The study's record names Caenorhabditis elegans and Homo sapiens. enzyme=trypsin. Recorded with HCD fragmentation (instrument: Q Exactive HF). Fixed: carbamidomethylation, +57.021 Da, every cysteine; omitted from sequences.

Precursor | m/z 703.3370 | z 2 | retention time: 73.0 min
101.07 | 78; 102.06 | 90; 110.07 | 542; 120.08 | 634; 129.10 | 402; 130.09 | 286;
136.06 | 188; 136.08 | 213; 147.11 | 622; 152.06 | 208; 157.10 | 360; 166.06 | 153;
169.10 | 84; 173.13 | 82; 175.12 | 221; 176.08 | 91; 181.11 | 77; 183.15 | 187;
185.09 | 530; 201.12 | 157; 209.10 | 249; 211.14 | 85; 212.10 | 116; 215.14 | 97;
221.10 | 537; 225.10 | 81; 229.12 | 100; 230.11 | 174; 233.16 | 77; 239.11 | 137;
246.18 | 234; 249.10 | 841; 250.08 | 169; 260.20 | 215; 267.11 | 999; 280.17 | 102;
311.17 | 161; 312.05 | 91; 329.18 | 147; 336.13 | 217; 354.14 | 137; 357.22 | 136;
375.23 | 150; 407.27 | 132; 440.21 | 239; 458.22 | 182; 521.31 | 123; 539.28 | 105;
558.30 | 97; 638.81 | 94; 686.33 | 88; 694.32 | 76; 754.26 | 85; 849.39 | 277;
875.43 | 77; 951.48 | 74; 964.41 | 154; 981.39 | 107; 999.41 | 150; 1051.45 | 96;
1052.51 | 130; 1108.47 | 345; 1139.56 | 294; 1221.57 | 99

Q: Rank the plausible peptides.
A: EHSTDDSLNFIK (confident, 99%)

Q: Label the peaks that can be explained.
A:
102.06 a1
110.07 H immonium
120.08 F immonium
129.10 y1-H2O
130.09 y1-NH3
147.11 y1
173.13 SL-CO internal
201.12 SL internal
225.10 HS internal
239.11 a2
249.10 b2-H2O
260.20 y2
267.11 b2
336.13 b3-H2O
354.14 b3
407.27 y3
521.31 y4
638.81 y11 2+
694.32 parent-H2O 2+
754.26 b7-H2O
951.48 y8
981.39 b9-H2O
999.41 b9
1139.56 y10